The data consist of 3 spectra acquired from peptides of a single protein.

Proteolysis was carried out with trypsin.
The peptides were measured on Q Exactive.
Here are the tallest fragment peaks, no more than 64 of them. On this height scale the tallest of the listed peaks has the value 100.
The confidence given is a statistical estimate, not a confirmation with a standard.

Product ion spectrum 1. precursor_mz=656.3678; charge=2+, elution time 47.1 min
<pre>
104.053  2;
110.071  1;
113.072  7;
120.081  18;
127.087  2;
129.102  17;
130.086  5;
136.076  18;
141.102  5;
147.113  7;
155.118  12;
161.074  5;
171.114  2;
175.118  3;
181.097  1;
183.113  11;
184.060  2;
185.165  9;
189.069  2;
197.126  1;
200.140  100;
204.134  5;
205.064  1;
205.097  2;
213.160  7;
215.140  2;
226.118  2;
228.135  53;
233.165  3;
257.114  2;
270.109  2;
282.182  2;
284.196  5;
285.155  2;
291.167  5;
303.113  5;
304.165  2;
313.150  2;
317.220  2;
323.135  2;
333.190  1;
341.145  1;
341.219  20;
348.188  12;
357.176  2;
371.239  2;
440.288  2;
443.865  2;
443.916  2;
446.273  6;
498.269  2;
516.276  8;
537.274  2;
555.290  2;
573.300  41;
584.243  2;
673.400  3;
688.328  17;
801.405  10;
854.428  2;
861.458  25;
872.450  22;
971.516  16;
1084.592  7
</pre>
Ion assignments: 147.113 y1 +K | 204.134 y2 +G | 291.167 y3 +S | 348.188 y4 +G | 516.276 y6 +PA | 573.300 y7 +G | 688.328 y8 +D | 801.405 y9 +I | 872.450 y10 +A | 971.516 y11 +V | 1084.592 y12 +I | 228.135 b2 +NI | 341.219 b3 +I | 440.288 b4 +V | 129.102 y1-H2O | 130.086 y1-NH3 | 498.269 y6-H2O | 555.290 y7-H2O | 854.428 y10-H2O | 200.140 a2 | 171.114 int(VA) | 185.165 int(IV-CO) | 213.160 int(IV) | 226.118 int(GPA) | 270.109 int(DGP) | 284.196 int(IVA) | 313.150 int(PAGS) | 341.145 int(DGPA) | 357.176 int(AIDG)
Plausible peptides:
* NIIVAIDGPAGSGK: 99%

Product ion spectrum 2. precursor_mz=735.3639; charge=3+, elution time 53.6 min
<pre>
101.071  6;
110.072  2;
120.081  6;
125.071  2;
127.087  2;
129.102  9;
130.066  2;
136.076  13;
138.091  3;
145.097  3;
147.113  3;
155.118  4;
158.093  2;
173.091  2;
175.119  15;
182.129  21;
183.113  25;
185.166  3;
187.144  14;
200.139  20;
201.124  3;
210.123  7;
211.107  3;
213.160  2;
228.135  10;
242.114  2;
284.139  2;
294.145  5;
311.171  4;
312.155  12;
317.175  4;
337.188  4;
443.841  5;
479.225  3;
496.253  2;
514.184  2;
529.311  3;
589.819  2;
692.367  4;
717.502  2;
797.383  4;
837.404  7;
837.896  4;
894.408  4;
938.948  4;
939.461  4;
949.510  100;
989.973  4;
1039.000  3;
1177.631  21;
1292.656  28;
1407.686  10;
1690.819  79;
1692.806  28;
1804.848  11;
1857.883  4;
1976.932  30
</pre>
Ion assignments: 175.119 y1 +R | 529.311 y5 | 692.367 y6 +Y | 949.510 y8 +TR | 1177.631 y10 +ID | 1292.656 y11 +D | 1407.686 y12 +D | 1690.819 y14 +PW | 1804.848 y15 +N | 1976.932 y17 +TA | 228.135 b2 +QV | 797.383 b7 | 158.093 y1-NH3 | 837.404 y14-NH3²⁺ | 1857.883 y16-H2O | 210.123 b2-H2O | 211.107 b2-NH3 | 311.171 b3-H2O | 312.155 b3-NH3 | 496.253 b5-H2O | 894.408 b8-H2O | 101.071 a1 | 200.139 a2 | 145.097 int(TA-CO) | 173.091 int(TA) | 183.113 int(VT-H2O) | 201.124 int(VT) | 284.139 int(PW) | 136.076 immonium Y
Plausible peptides:
* QVTANPWDDIDTRYPVGTR: 99%

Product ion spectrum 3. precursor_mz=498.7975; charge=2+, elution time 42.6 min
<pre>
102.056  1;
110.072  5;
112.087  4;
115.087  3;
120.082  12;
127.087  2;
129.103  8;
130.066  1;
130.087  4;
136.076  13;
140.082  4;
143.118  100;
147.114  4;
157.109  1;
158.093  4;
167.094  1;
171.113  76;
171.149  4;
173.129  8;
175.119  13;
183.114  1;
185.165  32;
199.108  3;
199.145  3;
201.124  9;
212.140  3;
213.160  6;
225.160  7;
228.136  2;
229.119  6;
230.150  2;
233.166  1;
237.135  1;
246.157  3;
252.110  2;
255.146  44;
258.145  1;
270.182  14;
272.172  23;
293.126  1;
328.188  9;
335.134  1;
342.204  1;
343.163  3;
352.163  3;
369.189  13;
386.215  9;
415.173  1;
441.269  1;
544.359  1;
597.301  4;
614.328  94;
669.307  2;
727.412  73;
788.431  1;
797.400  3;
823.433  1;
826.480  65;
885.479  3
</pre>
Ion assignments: 175.119 y1 +R | 272.172 y2 +P | 386.215 y3 +N | 614.328 y5 +DI | 727.412 y6 +I | 826.480 y7 +V | 171.113 b2 +AV | 270.182 b3 +V | 157.109 y1-H2O | 158.093 y1-NH3 | 255.146 y2-NH3 | 369.189 y3-NH3 | 597.301 y5-NH3 | 143.118 a2 | 171.149 int(VV-CO) | 185.165 int(VI-CO) | 199.145 int(VV) | 201.124 int(ID-CO) | 213.160 int(VI) | 228.136 int(IN) | 229.119 int(ID) | 328.188 int(VID) | 342.204 int(IDI) | 343.163 int(DIN) | 441.269 int(VIDI) | 112.087 immonium R-NH3
Plausible peptides:
* AVVIDINPR: 99%
Probable co-eluting peptide: YGGHLPNSIGIPEDQLRK (4+, m/z 499.27): 147.114 y1 | 415.173 b4 | 544.359 y4 | 788.431 y6 | 885.479 y7

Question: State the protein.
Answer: Cytidylate kinase (rpsA, A0A0B7GP67, Treponema phagedenis).

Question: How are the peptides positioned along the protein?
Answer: NIIVAIDGPAGSGK (3-16), QVTANPWDDIDTRYPVGTR (590-608), AVVIDINPR (748-756).

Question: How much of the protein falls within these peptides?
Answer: 42/803 residues (5%).